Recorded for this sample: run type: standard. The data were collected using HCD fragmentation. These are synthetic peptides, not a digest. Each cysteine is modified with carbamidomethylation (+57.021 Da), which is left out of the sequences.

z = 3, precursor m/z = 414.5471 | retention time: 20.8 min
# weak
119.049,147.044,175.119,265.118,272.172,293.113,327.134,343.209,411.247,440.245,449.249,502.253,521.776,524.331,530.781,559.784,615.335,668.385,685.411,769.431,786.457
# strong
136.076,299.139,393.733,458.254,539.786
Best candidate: YYETGSIRPR
Estimated confidence: 99%
Mods: none
Elemental formula: C55H84N16O17
Calculated monoisotopic mass: 1240.6200 Da
Share of listed intensity explained: 97%
Order not fixed by the main ion series: G5-R8
Peak labels: {"175.12": "y1", "272.17": "y2", "685.41": "y6", "343.21": "y6^2+", "786.46": "y7", "393.73": "y7^2+", "458.25": "y8^2+", "539.79": "y9^2+", "327.13": "b2", "411.25": "y3-NH3", "524.33": "y4-NH3", "668.39": "y6-NH3", "769.43": "y7-NH3", "449.25": "y8-H2O^2+", "530.78": "y9-H2O^2+", "299.14": "a2", "265.12": "internal-YE-CO", "293.11": "internal-YE", "136.08": "Imm-Y"}